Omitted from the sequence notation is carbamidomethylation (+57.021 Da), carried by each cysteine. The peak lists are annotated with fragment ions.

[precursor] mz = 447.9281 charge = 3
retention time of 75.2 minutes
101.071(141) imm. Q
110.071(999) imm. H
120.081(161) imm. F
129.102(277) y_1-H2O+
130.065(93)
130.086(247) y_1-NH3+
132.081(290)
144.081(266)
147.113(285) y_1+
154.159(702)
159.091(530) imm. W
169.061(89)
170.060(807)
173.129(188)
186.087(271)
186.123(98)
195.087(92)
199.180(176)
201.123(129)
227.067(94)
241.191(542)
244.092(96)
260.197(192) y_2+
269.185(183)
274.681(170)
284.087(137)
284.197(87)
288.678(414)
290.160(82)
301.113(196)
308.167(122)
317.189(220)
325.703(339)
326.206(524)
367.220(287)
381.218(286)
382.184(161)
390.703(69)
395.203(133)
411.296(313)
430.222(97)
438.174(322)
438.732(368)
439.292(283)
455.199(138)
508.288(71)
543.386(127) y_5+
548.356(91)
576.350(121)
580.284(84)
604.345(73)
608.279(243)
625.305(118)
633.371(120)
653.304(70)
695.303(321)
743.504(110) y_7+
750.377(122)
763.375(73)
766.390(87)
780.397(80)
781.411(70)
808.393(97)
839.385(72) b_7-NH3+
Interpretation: WQFHSIGLILK (0.90)
Modified residues: none
Monoisotopic mass: 1340.7605 Da
Error: +1.5 ppm
Share of listed intensity explained: 23%
Protein's organism: Homo sapiens
Measured neutral mass: 1340.762 Da
Stretches of unproven order: W1-H4, S5-I6, G7-I9

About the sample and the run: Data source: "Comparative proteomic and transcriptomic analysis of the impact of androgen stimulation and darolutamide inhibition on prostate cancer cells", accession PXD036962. Sample source (organism): Homo sapiens. Recorded for this sample: strain: VCaP; material: prostate cancer cell line. The digestion used trypsin. These are HCD spectra acquired on Q Exactive Plus.